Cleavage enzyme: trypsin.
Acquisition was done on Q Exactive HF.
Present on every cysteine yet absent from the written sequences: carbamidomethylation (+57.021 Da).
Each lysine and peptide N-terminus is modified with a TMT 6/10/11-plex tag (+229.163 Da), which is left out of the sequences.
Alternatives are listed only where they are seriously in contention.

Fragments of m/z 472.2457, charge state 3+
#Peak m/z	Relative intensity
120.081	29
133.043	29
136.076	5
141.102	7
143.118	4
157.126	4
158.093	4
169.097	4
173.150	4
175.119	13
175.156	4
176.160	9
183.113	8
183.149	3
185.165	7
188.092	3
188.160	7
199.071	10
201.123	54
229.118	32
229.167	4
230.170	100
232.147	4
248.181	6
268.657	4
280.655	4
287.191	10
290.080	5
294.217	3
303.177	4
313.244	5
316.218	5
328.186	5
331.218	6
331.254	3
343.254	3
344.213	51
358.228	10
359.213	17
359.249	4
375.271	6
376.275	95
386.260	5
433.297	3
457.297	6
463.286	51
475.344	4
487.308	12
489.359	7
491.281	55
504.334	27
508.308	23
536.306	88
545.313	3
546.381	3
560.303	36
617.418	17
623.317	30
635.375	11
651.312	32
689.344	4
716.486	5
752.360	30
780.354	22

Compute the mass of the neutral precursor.
That works out to 1413.715 Da: (m/z − 1.00728) × 3.

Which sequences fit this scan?
  GGFCEVCK [confident]

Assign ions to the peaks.
230.170 [whole tag], 376.275 [y1+], 536.306 [y2+], 491.281 [b3+], 201.123 [int EV-CO], 463.286 [a3+], 344.213 [b2+], 229.118 [int EV], 651.312 [b4+], 752.360 [a5+], 623.317 [a4+], 120.081 [F immonium], 133.043 [C(cam) immonium], 780.354 [b5+], 635.375 [y3+], 287.191 [b1+], 316.218 [a2+], 290.080 [int CE], 268.657 [y2++], 359.249 [y1-NH3+]

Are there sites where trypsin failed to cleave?
Count: 0.

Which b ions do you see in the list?
b1, b2, b3, b4 and b5.

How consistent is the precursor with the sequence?
Calculated m/z 472.2456 implies an error of +0.2 ppm.